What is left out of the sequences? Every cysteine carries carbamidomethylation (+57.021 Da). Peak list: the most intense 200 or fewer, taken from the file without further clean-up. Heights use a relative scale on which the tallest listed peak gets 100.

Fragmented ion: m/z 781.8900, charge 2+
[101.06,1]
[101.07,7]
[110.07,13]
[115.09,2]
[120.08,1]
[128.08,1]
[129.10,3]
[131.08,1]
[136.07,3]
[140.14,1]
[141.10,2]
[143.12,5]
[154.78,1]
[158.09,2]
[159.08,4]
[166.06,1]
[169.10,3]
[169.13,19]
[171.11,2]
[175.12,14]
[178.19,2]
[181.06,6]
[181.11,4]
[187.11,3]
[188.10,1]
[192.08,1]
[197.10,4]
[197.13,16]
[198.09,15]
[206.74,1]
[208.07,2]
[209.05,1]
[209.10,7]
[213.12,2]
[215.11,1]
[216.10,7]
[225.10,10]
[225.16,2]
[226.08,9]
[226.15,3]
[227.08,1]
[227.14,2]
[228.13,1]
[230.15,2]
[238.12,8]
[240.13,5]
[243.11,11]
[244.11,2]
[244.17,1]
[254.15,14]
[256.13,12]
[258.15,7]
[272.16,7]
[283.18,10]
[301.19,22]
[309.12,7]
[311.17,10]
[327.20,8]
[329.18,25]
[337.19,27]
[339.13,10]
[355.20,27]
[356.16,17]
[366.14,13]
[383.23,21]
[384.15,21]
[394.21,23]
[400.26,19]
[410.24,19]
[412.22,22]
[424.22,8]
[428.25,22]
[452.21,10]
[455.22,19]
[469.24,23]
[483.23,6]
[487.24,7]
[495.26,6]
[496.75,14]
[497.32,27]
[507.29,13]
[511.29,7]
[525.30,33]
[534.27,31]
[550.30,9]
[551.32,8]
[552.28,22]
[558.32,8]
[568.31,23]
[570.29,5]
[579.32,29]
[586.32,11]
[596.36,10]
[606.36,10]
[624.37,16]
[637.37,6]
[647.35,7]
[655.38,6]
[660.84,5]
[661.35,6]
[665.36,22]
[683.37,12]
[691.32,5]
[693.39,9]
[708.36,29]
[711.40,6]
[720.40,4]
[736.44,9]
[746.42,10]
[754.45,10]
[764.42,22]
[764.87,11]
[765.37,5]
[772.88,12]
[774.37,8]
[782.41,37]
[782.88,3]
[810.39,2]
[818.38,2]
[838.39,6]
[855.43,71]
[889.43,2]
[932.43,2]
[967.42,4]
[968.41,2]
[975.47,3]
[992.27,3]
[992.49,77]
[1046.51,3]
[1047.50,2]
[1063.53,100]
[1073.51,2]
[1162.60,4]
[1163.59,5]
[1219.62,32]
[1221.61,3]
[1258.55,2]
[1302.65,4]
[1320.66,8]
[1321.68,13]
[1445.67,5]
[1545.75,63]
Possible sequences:
1. QNTGVAHFEYQIR	almost certain
Molecular formula: C69H103N21O21
Backbone bonds with an ion: 9 of 12
Order not shown by the fragments: Q1-N2, Y10-I12
Identified fragments:
a1+ 101.07
imm. H 110.07
imm. F 120.08
imm. Y 136.07
y1-NH3+ 158.09
y1+ 175.12
a2+ 215.11
b2-H2O+ 225.10
b2-NH3+ 226.08
b2-NH3+ 13C 227.08
int(GVA) 228.13
int(TGV-H2O) 240.13
b2+ 243.11
b2+ 13C 244.11
int(TGV) 258.15
int(TGVA) 329.18
b4-NH3+ 384.15
y7++ 496.75
y4+ 579.32
y11++ 660.84
y5+ 708.36
p-H2O++ 772.88
y6+ 855.43
b9-NH3+ 967.42
y7-NH3+ 975.47
y7+ 992.49
y8+ 1063.53
y9+ 1162.60
y10+ 1219.62
b11-NH3+ 1258.55
y11-H2O+ 1302.65
y11+ 1320.66
y11+ 13C 1321.68

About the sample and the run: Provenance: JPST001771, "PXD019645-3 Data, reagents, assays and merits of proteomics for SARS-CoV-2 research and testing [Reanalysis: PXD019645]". Conditions of this sample: material: cells. Peptides were produced with trypsin as the protease. The data come from Orbitrap Fusion Lumos.